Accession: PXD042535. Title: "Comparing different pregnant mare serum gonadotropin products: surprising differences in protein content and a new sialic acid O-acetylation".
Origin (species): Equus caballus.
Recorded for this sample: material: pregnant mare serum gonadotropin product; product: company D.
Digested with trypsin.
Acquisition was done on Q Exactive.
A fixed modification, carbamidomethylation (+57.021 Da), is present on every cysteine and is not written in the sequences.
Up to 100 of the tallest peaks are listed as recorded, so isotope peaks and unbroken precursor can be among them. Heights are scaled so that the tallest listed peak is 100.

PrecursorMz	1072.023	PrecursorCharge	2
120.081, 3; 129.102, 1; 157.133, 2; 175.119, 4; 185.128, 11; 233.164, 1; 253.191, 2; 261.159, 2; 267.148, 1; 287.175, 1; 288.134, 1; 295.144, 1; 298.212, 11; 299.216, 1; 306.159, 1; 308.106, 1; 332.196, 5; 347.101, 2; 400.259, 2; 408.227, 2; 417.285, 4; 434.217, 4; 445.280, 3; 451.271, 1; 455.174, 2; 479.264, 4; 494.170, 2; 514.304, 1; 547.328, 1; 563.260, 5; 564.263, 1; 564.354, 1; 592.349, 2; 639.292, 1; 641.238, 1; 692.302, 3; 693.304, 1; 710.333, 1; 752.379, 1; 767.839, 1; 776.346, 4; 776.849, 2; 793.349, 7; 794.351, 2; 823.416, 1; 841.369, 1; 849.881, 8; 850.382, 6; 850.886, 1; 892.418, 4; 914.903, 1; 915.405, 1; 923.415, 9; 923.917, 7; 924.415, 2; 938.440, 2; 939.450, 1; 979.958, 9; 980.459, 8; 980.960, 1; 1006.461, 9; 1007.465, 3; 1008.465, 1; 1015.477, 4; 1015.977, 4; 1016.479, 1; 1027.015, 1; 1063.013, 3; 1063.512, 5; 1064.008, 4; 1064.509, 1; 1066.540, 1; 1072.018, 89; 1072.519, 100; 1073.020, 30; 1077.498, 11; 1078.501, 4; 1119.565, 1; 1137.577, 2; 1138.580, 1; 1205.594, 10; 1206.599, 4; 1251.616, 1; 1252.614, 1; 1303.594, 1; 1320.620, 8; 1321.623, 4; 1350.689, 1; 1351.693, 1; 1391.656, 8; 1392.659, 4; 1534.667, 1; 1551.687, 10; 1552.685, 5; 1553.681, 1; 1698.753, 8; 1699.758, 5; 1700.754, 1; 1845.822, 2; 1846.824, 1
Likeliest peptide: IALFFCADKANVTEEQMR (99%)
Modified residues: only the fixed ones | Theoretical neutral mass: 2142.0238 Da | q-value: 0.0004 | Protein's organism: Equus caballus
Marked peaks:
m/z 120.081: imm. F
m/z 157.133: a2
m/z 175.119: y1
m/z 185.128: b2
m/z 233.164: internal LF-CO
m/z 261.159: internal LF
m/z 267.148: internal FF-CO
m/z 295.144: internal FF
m/z 298.212: b3
m/z 299.216: b3 13C
m/z 306.159: y2
m/z 308.106: internal FC
m/z 332.196: internal ALF
m/z 347.101: internal CAD
m/z 408.227: internal LFF
m/z 417.285: a4
m/z 434.217: y3
m/z 445.280: b4
m/z 455.174: internal FFC
m/z 479.264: internal ALFF
m/z 494.170: internal FCAD
m/z 563.260: y4
m/z 564.263: y4 13C
m/z 564.354: a5
m/z 592.349: b5
m/z 692.302: y5
m/z 693.304: y5 13C
m/z 752.379: b6
m/z 767.839: y13-NH3^2+
m/z 776.346: y13^2+
m/z 776.849: y13^2+ 13C
m/z 793.349: y6
m/z 794.351: y6 13C
m/z 823.416: b7
m/z 841.369: y14-NH3^2+
m/z 849.881: y14^2+
m/z 850.382: y14^2+ 13C
m/z 850.886: y14^2+ 13C2
m/z 892.418: y7
m/z 914.903: y15-NH3^2+
m/z 915.405: y15-NH3^2+ 13C
m/z 923.415: y15^2+
m/z 923.917: y15^2+ 13C
m/z 924.415: y15^2+ 13C2
m/z 938.440: b8
m/z 939.450: b8 13C
m/z 979.958: y16^2+
m/z 980.459: y16^2+ 13C
m/z 980.960: y16^2+ 13C2
m/z 1006.461: y8
m/z 1007.465: y8 13C
m/z 1008.465: y8 13C2
m/z 1015.477: y17^2+
m/z 1015.977: y17^2+ 13C
m/z 1016.479: y17^2+ 13C2
m/z 1063.013: precursor-H2O^2+
m/z 1063.512: precursor-NH3^2+
m/z 1064.008: precursor-NH3^2+ 13C
m/z 1064.509: precursor-NH3^2+ 13C2
m/z 1066.540: b9
m/z 1072.018: precursor^2+
m/z 1072.519: precursor^2+ 13C
m/z 1073.020: precursor^2+ 13C2
m/z 1077.498: y9
m/z 1078.501: y9 13C
m/z 1119.565: b10-H2O
m/z 1137.577: b10
m/z 1138.580: b10 13C
m/z 1205.594: y10
m/z 1206.599: y10 13C
m/z 1251.616: b11
m/z 1252.614: b11 13C
m/z 1303.594: y11-NH3
m/z 1320.620: y11
m/z 1321.623: y11 13C
m/z 1350.689: b12
m/z 1351.693: b12 13C
m/z 1391.656: y12
m/z 1392.659: y12 13C
m/z 1534.667: y13-NH3
m/z 1551.687: y13
m/z 1552.685: y13 13C
m/z 1553.681: y13 13C2
m/z 1698.753: y14
m/z 1699.758: y14 13C
m/z 1700.754: y14 13C2
m/z 1845.822: y15
m/z 1846.824: y15 13C